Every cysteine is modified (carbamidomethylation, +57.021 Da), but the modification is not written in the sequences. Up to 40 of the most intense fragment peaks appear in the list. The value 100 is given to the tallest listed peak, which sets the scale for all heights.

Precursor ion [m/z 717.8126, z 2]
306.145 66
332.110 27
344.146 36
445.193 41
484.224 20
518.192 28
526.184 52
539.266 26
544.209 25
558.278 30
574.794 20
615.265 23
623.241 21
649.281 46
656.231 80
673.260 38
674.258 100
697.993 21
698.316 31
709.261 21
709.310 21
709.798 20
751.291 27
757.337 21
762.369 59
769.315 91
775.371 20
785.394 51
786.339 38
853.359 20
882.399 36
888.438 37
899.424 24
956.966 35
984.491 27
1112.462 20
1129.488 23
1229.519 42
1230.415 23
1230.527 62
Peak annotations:
- y2 +TW, 306.145
- y5 +LDD, 649.281
- y6 +I, 762.369
- b6, 544.209
- b7 +E, 673.260
- b8 +I, 786.339
- b9 +L, 899.424
- b11 +DD, 1129.488
- b12 +T, 1230.527
- y4-H2O, 518.192
- b7-NH3, 656.231
- b8-NH3, 769.315
- b9-NH3, 882.399
- int. DDT, 332.110
- int. LDD, 344.146
- int. LDDT, 445.193
Suggested sequence: SGNNGNEILDDTW
Probability correct: 0.99
PTMs: none
Formula: C59H87N17O25
Calculated mass: 1433.6059 Da
Matched intensity: 50%
Backbone bonds with an ion: 6 of 12
Observed mass: 1433.611 Da

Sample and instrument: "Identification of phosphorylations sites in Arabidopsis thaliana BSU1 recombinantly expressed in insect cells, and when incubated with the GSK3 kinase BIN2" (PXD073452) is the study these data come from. Species of origin: Arabidopsis thaliana. Proteolysis: chymotrypsin.